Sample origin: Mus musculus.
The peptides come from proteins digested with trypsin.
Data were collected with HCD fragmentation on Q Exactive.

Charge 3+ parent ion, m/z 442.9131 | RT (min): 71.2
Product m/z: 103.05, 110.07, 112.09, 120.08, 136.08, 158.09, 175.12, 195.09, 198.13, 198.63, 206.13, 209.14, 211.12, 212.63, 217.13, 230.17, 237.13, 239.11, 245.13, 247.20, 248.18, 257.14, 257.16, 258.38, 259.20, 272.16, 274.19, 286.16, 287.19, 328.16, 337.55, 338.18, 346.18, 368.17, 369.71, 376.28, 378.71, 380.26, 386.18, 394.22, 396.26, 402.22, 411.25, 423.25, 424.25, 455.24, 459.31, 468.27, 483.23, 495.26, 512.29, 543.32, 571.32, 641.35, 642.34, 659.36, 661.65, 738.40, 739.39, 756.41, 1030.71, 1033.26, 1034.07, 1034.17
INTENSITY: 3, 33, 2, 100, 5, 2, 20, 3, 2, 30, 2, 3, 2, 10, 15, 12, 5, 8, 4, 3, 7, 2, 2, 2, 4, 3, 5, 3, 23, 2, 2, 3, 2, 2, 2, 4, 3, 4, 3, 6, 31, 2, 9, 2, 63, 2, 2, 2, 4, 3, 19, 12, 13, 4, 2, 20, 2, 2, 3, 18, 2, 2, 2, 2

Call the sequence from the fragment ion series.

Charge 3+ and m/z 442.9131 put the neutral mass of the precursor at 1325.717 Da.

y series, reading in from the C-terminus, initial value water plus a proton (19.018):
y1 175.12: +156.10 = R
y2 274.19: +99.07 = V
y3 411.25: +137.06 = H
y4 512.29: +101.04 = T
y5 659.36: +147.07 = F
y6 756.41: +97.05 = P
Difference between MH+ and the last y ion: 570.31 = a gap (residues unknown)

The b ions, taken from the N-terminus, build up from a proton (1.007):
b1 287.19: +286.18 = G with the terminal +229.16
b2 424.25: +137.06 = H
b3 571.32: +147.07 = F

Assigned peptide [TMT6plex]-GHFPFTHVR, theoretical mass 1325.720 Da.

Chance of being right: 99%
Marked peaks: H immonium (110.07), R-NH3 immonium (112.09), F immonium (120.08), y1-NH3 (158.09), y1 (175.12), y3^2 (206.13), int HV-CO (209.14), int TH-CO (211.12), b2^2 (212.63), int FP-CO (217.13), tag ion (230.17), int HV (237.13), int TH (239.11), int FP (245.13), y2-NH3 (257.16), a1 (259.20), y2 (274.19), b3^2 (286.16), b1 (287.19), int PFT-H2O (328.16), int THV (338.18), int PFT (346.18), int FTH-H2O (368.17), y6-H2O^2 (369.71), y6^2 (378.71), int FTH (386.18), y3-NH3 (394.22), a2 (396.26), y3 (411.25), b2 (424.25), int PFTH (483.23), y4-NH3 (495.26), y4 (512.29), a3 (543.32), b3 (571.32), y5-H2O (641.35), y5-NH3 (642.34), y5 (659.36), y6-H2O (738.40), y6-NH3 (739.39), y6 (756.41)